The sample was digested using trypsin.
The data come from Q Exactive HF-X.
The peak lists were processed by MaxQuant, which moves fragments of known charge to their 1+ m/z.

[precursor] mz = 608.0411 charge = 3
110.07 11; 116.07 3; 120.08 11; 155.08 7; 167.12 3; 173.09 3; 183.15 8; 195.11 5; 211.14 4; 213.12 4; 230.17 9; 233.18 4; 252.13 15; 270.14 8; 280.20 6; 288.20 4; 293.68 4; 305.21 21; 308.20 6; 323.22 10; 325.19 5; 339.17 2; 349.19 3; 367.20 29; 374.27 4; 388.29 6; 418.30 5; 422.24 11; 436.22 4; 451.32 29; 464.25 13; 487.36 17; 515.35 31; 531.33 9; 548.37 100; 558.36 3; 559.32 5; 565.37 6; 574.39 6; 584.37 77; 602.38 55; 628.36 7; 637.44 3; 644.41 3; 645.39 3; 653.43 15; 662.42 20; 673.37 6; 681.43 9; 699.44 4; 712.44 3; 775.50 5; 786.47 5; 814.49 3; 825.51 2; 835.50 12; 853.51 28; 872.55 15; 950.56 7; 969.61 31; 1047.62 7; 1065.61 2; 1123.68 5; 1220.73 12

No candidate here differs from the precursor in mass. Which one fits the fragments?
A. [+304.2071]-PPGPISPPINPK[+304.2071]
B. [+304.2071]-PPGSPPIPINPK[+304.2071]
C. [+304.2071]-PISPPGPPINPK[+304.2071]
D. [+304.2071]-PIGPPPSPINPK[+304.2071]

Option C.

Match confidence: confident
Assigned peaks:
mz,ion
155.08,int. PG
167.12,int. PP-CO
183.15,int. PI-CO
195.11,int. PP
211.14,int. PI
252.13,int. PPG
305.21,intact tag
308.20,int. PPI
325.19,int. PIN
339.17,int. SPPG
349.19,int. PPGP
374.27,a1
422.24,int. PPIN
451.32,y1
487.36,a2
515.35,b2
548.37,y2
559.32,int. PPGPPI
574.39,a3
584.37,b3-H2O
602.38,b3
644.41,y3-H2O
645.39,y3-NH3
662.42,y3
681.43,b4-H2O
699.44,b4
775.50,y4
825.51,a6
835.50,b6-H2O
853.51,b6
872.55,y5
950.56,b7
969.61,y6
1047.62,b8
1123.68,y8
1220.73,y9